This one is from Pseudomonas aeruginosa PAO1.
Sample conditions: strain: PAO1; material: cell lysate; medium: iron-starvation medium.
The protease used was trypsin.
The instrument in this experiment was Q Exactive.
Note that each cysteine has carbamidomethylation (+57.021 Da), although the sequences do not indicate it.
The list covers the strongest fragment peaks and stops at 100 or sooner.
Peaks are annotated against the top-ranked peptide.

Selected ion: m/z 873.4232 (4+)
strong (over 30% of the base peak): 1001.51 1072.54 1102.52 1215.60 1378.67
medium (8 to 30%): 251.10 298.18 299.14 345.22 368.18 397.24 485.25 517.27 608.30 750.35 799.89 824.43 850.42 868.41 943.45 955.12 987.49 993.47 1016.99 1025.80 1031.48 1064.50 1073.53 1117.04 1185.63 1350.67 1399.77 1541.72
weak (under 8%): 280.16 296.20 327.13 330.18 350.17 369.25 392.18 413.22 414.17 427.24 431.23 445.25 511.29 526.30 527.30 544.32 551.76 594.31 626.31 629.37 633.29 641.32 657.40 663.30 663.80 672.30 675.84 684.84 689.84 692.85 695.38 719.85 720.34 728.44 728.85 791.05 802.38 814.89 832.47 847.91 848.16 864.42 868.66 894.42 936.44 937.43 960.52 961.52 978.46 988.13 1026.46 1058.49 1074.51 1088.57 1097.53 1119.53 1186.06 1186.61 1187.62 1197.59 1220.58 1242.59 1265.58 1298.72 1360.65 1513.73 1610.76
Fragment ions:
345.22: y3
517.27: y5
641.32: y13^2+
684.84: y14^2+
750.35: y15^2+
799.89: y16^2+
850.42: y17^2+
943.45: y18^2+
1016.99: y19^2+
1073.53: y20^2+
1117.04: y21^2+
1242.59: y23^2+
955.12: y28^3+
993.47: y29^3+
1031.48: y30^3+
1064.50: y31^3+
1097.53: y32^3+
298.18: b3
397.24: b4
511.29: b5
626.31: b6
1119.53: b12
672.30: b14^2+
728.85: b15^2+
802.38: b16^2+
1350.67: y14-18
675.84: y14-18^2+
280.16: b3-18
608.30: b6-18
663.30: b14-18^2+
663.80: b14-17^2+
719.85: b15-18^2+
720.34: b15-17^2+
937.43: b18-17^2+
1265.58: b25-17^2+
369.25: a4
868.41: p-18^4+
868.66: p-17^4+
296.20: int(PVV)
485.25: int(HSLF)
Best match: TPVVNN[Deamidated]GGGHANHSLFWTVMSPQGGGRPDGDLGR picked at isotope +2 (prob. 85%)
Modified residues: deamidation on N6
Intensity explained: 36%
Protein match: Superoxide dismutase [Mn] (sodA, P53652)
Species: Pseudomonas aeruginosa
Measured neutral mass: 3489.664 Da (M+2 peak)
Order taken from the database: T1-P2, G7-A11, P22-D29, G30-D31, L32-R34